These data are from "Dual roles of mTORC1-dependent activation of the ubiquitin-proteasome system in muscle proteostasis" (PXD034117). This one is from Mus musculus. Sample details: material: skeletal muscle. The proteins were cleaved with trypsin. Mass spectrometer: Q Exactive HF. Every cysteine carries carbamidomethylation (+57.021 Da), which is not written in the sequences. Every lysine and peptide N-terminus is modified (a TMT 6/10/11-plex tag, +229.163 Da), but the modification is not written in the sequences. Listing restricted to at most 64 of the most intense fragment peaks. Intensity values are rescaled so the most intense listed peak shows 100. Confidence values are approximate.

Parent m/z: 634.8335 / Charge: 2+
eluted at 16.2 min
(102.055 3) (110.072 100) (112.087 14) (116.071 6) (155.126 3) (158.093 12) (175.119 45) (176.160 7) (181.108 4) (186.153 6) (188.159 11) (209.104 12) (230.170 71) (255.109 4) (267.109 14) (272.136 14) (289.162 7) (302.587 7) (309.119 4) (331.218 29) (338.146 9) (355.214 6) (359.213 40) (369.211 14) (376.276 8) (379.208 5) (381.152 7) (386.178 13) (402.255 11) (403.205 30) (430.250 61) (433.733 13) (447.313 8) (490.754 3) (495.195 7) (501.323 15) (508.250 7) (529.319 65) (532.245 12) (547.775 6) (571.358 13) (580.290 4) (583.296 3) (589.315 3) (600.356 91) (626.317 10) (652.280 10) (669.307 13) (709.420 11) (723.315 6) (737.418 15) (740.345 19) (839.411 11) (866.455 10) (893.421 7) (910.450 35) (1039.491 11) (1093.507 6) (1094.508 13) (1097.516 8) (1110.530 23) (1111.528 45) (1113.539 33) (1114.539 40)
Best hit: EAVAHENNR, 0.99
Modified residues: only the fixed ones | Elemental formula: C49[13C]4H86N17[15N]O18 | Calculated monoisotopic mass: 1267.6472 Da | Explained intensity: 76% | Bond coverage: 8 of 8 | Protein's organism: Mus musculus | Order not fixed by the main ion series: none
Identified fragments:
imm(E): 102.055
imm(H): 110.072
imm(R-NH3): 112.087
y1-NH3: 158.093
y1: 175.119
int AH-CO: 181.108
int AH: 209.104
cleaved tag: 230.170
int HE: 267.109
y2-NH3: 272.136
y2: 289.162
a1: 331.218
int AHE: 338.146
b1: 359.213
b5^2+: 369.211
int AVAH: 379.208
int HEN: 381.152
y3-NH3: 386.178
a2: 402.255
y3: 403.205
b2: 430.250
b6^2+: 433.733
b7^2+: 490.754
int HENN: 495.195
a3: 501.323
b3: 529.319
y4: 532.245
b8^2+: 547.775
b4: 600.356
p-NH3^2+: 626.317
y5-NH3: 652.280
y5: 669.307
a5: 709.420
y6-NH3: 723.315
b5: 737.418
y6: 740.345
y7: 839.411
b6: 866.455
y8-NH3: 893.421
y8: 910.450